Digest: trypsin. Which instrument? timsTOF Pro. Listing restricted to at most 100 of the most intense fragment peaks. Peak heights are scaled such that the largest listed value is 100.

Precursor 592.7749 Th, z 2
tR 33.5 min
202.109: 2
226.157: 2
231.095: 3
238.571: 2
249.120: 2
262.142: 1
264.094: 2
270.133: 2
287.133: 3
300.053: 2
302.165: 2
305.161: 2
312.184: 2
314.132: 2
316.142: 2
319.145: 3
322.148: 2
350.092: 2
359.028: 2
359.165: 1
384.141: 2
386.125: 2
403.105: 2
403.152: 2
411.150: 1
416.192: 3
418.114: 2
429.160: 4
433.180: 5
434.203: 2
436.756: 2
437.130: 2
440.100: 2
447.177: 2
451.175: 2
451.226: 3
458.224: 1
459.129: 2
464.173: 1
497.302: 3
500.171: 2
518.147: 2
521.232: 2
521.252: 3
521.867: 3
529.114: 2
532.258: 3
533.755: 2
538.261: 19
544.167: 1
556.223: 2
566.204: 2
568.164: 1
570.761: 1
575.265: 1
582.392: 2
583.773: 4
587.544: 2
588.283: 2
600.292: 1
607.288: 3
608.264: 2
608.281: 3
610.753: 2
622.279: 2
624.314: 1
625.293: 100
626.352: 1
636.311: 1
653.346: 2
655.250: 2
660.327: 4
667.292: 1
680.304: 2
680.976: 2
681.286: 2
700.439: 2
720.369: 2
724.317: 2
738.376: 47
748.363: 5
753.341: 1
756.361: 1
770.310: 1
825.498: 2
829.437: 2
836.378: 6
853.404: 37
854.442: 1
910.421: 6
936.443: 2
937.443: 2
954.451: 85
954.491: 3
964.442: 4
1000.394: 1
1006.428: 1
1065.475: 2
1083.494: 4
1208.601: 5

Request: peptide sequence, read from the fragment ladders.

At charge 2+, a precursor m/z of 592.7749 gives a neutral mass of 1183.535 Da.

Reading the y ions from the C-terminus, with water plus a proton (19.018) as the start:
y? 451.226: +432.208 = a gap, not read here
y? 538.261: +87.035 = S
y? 625.293: +87.032 = S
y? 738.376: +113.083 = L/I
y? 853.404: +115.028 = D
y? 954.451: +101.047 = T
y? 1083.494: +129.043 = E
Final y -> MH+: 101.05 = T

Together the steps give TETDLSS{432.208}, with each open stretch written as its mass. I and L are not distinguished.

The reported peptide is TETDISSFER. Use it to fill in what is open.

432.208: FER, 432.212 by calculation
Whole peptide: calculated 1183.536 Da, measured 1183.535.

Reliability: 99%
Assignments:
| m/z | ion |
|---|---|
| 451.226 | y3+ |
| 538.261 | y4+ |
| 625.293 | y5+ |
| 738.376 | y6+ |
| 853.404 | y7+ |
| 954.451 | y8+ |
| 1083.494 | y9+ |
| 231.095 | b2+ |
| 287.133 | y2-NH3+ |
| 434.203 | y3-NH3+ |
| 521.232 | y4-NH3+ |
| 607.288 | y5-H2O+ |
| 608.264 | y5-NH3+ |
| 720.369 | y6-H2O+ |
| 836.378 | y7-NH3+ |
| 936.443 | y8-H2O+ |
| 1065.475 | y9-H2O+ |
| 314.132 | b3-H2O+ |
| 429.160 | b4-H2O+ |
| 583.773 | precursor-H2O++ |
| 937.443 | y8-H2O+ isotope |